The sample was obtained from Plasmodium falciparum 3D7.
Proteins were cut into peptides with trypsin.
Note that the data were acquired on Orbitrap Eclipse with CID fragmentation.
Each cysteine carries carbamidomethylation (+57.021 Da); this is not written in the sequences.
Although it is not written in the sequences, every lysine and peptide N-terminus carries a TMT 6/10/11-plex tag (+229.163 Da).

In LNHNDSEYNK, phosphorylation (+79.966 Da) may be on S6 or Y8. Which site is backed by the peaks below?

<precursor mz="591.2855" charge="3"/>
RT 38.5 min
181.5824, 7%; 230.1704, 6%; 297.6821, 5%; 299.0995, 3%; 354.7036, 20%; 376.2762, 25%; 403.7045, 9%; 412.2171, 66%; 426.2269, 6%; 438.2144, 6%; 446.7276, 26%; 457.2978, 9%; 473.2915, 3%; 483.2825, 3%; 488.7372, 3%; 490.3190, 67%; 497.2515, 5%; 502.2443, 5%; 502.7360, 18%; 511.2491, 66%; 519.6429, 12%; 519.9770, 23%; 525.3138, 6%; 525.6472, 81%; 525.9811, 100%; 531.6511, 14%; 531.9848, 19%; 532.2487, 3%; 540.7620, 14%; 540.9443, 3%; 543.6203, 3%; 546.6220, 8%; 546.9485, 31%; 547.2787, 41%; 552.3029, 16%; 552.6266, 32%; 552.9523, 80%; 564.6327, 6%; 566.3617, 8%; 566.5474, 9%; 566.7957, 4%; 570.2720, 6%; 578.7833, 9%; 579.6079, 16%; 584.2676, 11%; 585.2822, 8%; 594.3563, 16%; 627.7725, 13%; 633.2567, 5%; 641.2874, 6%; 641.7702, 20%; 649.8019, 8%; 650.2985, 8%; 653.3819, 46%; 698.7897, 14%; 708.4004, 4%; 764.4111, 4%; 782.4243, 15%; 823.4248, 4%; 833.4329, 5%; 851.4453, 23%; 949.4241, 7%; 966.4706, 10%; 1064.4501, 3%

Modification site S6, peptide LNHNDS[+79.9663]EYNK. Ion(s) y3+ at 653.3819 and y4+ at 782.4243: match for S6, no match for Y8.

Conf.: almost certain
What each peak is: cleaved tag at 230.1704, b3++ at 297.6821, b4++ at 354.7036, y1+ at 376.2762, b5-NH3++ at 403.7045, b5++ at 412.2171, y5-H3PO4++ at 426.2269, b6-H3PO4++ at 446.7276, b2+ at 457.2978, y2-NH3+ at 473.2915, y2+ at 490.3190, b7-H3PO4++ at 511.2491, y7-H3PO4++ at 540.7620, a3+ at 566.3617, parent-H2O+++ at 585.2822, b3+ at 594.3563, b8-NH3++ at 633.2567, b8++ at 641.7702, b9-H3PO4++ at 649.8019, b9-H3PO4++ isotope at 650.2985, y3+ at 653.3819, b9++ at 698.7897, b4+ at 708.4004, y4-H2O+ at 764.4111, y4+ at 782.4243, b5+ at 823.4248, y5-H3PO4+ at 851.4453, y5+ at 949.4241, y6-H3PO4+ at 966.4706, y6+ at 1064.4501